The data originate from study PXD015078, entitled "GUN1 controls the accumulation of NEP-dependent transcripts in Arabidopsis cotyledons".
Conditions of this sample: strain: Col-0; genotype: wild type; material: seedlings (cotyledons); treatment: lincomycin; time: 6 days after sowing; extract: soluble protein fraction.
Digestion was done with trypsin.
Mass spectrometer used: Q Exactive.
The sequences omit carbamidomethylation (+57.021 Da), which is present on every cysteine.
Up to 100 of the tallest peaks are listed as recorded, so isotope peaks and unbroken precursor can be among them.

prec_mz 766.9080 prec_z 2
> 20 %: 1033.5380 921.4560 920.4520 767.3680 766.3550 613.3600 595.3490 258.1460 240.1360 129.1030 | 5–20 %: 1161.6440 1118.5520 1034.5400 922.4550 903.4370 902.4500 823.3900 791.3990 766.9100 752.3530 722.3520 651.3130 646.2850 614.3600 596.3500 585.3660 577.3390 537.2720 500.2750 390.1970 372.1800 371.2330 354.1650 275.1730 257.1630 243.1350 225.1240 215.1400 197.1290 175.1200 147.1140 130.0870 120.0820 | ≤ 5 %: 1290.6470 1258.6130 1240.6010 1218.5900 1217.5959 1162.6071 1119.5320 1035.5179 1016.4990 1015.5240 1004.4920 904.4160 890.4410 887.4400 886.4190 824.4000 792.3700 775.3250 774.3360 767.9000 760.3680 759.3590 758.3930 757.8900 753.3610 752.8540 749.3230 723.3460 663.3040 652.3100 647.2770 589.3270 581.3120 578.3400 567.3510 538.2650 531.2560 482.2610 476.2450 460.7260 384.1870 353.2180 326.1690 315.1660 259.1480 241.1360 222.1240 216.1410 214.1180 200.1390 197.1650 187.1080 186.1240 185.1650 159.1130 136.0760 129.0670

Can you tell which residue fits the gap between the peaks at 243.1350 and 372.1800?
With a residue mass of 129.0426, glutamate (E) matches the gap of 129.0450.

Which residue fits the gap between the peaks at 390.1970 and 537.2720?
Observed 147.0750, residue mass 147.0684, matched to phenylalanine (F).

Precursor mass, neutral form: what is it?
Subtract 1.00728 from the m/z and multiply the result by 2: 1531.801 Da.

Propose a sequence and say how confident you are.
  ELEKLPTANFDQK [high]

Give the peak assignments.
147.1140 [y1], 275.1730 [y2], 390.1970 [y3], 537.2720 [y4], 651.3130 [y5], 722.3520 [y6], 823.3900 [y7], 920.4520 [y8], 460.7260 [y8(2+)], 1033.5380 [y9], 1161.6440 [y10], 581.3120 [y10(2+)], 243.1350 [b2], 372.1800 [b3], 500.2750 [b4], 613.3600 [b5], 129.1030 [y1-H2O], 130.0870 [y1-NH3], 257.1630 [y2-H2O], 258.1460 [y2-NH3], 902.4500 [y8-H2O], 903.4370 [y8-NH3], 1015.5240 [y9-H2O], 1016.4990 [y9-NH3], 225.1240 [b2-H2O], 354.1650 [b3-H2O], 482.2610 [b4-H2O], 595.3490 [b5-H2O], 215.1400 [a2], 585.3660 [a5], 757.8900 [precursor-H2O(2+)], 766.9100 [precursor(2+)], 353.2180 [int LEK-H2O], 371.2330 [int LEK], 384.1870 [int PTAN], 531.2560 [int PTANF], 646.2850 [int PTANFD], 120.0820 [imm(F)], 216.1410 [a2 M+1], 259.1480 [y2-NH3 M+1], 596.3500 [b5-H2O M+1], 614.3600 [b5 M+1], 758.3930 [precursor-H2O(2+) M+1], 824.4000 [y7 M+1], 921.4560 [y8 M+1], 922.4550 [y8 M+2], 1034.5400 [y9 M+1]

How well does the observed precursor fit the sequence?
The error is +8.6 ppm, given a calculated m/z of 766.9014.

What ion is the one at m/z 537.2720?
Identity of m/z 537.2720: y4 - the last 4 residues (FDQK), charge 1+.

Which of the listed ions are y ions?
y1, y2, y3, y4, y5, y6, y7, y8, y9 and y10.

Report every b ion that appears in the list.
b2, b3, b4 and b5.